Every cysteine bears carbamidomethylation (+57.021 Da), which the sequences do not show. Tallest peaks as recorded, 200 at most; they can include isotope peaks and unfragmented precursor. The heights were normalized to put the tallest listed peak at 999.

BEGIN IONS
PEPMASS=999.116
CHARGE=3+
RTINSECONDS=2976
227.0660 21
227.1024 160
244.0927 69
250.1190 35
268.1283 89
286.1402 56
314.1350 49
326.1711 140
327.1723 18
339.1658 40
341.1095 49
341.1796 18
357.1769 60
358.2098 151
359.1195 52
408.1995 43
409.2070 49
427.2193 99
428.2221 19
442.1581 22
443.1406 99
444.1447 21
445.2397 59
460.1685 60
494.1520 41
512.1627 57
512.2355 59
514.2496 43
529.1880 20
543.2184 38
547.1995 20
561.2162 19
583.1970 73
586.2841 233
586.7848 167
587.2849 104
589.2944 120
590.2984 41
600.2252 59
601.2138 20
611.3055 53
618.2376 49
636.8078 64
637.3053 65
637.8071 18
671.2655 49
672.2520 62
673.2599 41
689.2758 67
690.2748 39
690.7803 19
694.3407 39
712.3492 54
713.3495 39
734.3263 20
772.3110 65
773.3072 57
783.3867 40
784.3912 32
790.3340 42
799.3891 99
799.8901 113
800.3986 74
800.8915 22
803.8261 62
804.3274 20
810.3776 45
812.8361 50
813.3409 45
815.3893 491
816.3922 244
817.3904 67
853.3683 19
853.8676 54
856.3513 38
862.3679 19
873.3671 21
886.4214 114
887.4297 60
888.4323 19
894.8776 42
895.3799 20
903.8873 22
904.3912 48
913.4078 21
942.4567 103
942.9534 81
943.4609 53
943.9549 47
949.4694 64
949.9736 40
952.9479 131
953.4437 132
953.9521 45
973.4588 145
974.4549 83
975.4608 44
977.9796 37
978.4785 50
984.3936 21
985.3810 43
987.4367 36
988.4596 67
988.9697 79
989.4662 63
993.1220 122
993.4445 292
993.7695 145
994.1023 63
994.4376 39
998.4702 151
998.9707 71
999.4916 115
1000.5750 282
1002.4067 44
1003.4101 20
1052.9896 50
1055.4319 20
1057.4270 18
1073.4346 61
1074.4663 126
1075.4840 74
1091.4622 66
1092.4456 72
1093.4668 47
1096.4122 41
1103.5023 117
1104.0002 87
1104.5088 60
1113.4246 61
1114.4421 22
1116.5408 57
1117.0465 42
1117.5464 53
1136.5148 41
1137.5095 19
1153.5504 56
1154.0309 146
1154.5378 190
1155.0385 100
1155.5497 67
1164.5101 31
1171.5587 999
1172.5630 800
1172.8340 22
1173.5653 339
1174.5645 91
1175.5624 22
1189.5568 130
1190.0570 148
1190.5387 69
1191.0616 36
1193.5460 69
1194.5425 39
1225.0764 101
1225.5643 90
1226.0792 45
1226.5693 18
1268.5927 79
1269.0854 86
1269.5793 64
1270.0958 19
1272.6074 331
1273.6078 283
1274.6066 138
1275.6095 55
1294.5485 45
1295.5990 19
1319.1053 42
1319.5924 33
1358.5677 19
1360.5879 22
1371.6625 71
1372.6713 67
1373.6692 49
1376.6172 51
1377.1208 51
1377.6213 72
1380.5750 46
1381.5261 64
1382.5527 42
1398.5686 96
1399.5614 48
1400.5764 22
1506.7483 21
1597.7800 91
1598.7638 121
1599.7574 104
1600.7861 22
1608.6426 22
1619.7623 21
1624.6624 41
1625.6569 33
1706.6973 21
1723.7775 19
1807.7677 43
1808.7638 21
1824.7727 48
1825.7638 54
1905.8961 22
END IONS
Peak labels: nothing assigned
First choice: no peptide assigned

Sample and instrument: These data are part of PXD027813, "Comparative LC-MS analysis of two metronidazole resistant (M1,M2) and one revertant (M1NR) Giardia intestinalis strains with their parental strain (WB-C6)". Organism: Giardia lamblia ATCC 50803. Sample conditions: material: trophozoite cells; medium: TYI-S-33; strain: WB-C6; genotype: parental, metronidazole sensitive. Proteins were digested with trypsin. Fragmentation: HCD; instrument: Q Exactive Plus.